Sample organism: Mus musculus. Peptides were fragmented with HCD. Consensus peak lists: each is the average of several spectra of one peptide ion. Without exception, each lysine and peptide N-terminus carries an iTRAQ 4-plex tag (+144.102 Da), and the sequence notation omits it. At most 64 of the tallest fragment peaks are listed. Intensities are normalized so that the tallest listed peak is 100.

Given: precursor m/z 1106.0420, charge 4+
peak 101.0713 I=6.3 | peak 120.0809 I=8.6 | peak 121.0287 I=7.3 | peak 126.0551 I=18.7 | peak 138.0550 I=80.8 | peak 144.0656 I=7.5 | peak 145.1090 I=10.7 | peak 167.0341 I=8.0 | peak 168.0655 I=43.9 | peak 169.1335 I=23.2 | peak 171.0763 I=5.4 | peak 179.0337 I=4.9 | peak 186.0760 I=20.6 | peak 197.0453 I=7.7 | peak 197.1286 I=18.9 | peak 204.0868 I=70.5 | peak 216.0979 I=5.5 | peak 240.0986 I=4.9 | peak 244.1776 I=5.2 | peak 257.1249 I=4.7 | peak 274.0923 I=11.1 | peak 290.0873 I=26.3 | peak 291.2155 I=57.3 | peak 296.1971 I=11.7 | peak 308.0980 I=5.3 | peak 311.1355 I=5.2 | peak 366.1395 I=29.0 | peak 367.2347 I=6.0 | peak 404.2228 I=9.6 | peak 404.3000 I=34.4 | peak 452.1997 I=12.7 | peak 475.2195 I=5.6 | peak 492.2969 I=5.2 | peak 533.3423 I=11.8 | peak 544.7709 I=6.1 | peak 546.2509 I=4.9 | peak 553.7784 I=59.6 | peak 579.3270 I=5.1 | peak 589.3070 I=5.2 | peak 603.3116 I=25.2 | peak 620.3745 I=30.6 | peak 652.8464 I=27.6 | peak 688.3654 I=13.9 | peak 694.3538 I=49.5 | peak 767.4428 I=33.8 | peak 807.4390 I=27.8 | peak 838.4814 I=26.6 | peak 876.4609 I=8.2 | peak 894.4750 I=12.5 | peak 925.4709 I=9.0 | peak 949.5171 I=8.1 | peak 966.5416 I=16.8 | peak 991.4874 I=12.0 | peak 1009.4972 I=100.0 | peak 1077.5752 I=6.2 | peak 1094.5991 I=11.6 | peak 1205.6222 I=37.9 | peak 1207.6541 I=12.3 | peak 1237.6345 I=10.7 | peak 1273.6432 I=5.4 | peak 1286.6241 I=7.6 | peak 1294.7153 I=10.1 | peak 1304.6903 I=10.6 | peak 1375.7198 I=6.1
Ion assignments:
101.0713,imm. Q
120.0809,imm. F
145.1090,cleaved tag
169.1335,int(PV-28)
197.1286,int(PV)
216.0979,int(SQ)
244.1776,b1
257.1249,int(QQ)
291.2155,y1
296.1971,int(PVV)
367.2347,int(PVVA)
404.3000,y2
492.2969,b3
533.3423,y3
579.3270,b4
620.3745,y4
694.3538,b5
767.4428,y5
807.4390,b6
838.4814,y6
876.4609,b7-18
894.4750,b7
949.5171,y7-17
966.5416,y7
991.4874,b8-18
1009.4972,b8
1077.5752,y8-17
1094.5991,y8
1205.6222,b10
1237.6345,y22-98^2
1286.6241,y22^2
1294.7153,y10
1304.6903,b11
1375.7198,b12
First choice: VFTSDISDPVVASTSQAPGM(ox)NLS(ph)HSASSLSLQQAFSELK
Match probability: 25%
Not ruled out: VFTSDISDPVVASTSQAPGM(ox)NLSHS(ph)ASSLSLQQAFSELK (25%); VFTSDISDPVVASTSQAPGM(ox)NLSHSAS(ph)SLSLQQAFSELK (25%); VFTSDISDPVVASTSQAPGM(ox)NLSHSASS(ph)LSLQQAFSELK (20%)
Source protein: Serine/threonine-protein kinase WNK1 (Wnk1, P83741) | Location: 1268-1306 | Taxon: Mus musculus